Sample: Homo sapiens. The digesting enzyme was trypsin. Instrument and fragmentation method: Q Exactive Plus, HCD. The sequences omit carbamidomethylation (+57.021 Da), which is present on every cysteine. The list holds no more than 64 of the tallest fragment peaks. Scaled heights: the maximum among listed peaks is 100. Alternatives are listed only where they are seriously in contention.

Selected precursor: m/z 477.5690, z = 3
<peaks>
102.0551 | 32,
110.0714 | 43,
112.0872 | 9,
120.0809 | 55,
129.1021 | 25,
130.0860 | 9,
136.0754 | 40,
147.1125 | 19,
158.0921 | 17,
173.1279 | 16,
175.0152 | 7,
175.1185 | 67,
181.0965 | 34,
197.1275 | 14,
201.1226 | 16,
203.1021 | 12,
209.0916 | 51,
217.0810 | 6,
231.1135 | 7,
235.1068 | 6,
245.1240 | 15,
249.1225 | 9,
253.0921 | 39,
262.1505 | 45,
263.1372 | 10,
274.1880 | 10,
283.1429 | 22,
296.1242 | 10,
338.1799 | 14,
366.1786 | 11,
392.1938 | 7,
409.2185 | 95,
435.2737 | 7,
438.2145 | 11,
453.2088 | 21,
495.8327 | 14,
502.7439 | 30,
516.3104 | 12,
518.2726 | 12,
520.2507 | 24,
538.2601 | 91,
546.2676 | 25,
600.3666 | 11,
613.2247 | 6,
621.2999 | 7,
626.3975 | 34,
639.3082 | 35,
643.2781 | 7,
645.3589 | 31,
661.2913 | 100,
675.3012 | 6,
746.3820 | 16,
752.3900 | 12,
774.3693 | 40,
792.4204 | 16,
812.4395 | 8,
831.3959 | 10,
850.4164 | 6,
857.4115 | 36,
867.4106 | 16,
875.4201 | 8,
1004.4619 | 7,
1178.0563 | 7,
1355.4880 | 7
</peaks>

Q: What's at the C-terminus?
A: The residue is arginine (R).

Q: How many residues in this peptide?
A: It has 12 residues.

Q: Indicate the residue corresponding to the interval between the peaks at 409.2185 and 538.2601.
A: Spacing 129.0416 -> glutamate (E), residue mass 129.0426.

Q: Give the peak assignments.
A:
661.2913 → b6-18
409.2185 → y3
538.2601 → y4
175.1185 → y1
120.0809 → Imm-F
209.0916 → b2-18
262.1505 → y2
110.0714 → Imm-H
774.3693 → b7-18
253.0921 → internal HD
639.3082 → y5
102.0551 → a1
502.7439 → y8^2+
546.2676 → b5-18
520.2507 → y4-18
453.2088 → internal SLHD
158.0921 → y1-17
173.1279 → internal SL-28
201.1226 → internal SL
867.4106 → y7
245.1240 → y2-17
338.1799 → internal SLH
752.3900 → y6
366.1786 → internal LHD
438.2145 → b8-18^2+
296.1242 → b3-18
112.0872 → Imm-R-17
875.4201 → b8-18
392.1938 → y3-17
621.2999 → y5-18
235.1068 → internal FS

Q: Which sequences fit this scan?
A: EPSLHDLTEFSR
ID confidence: near certain
Not ruled out: none in contention

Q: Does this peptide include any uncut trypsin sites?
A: Count: 0.

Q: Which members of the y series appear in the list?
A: y1, y2, y3, y4, y5, y6, y7 and y8.

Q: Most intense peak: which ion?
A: m/z 661.2913 = b6-18; the first 6 residues (EPSLHD), charge 1+ after loss of water.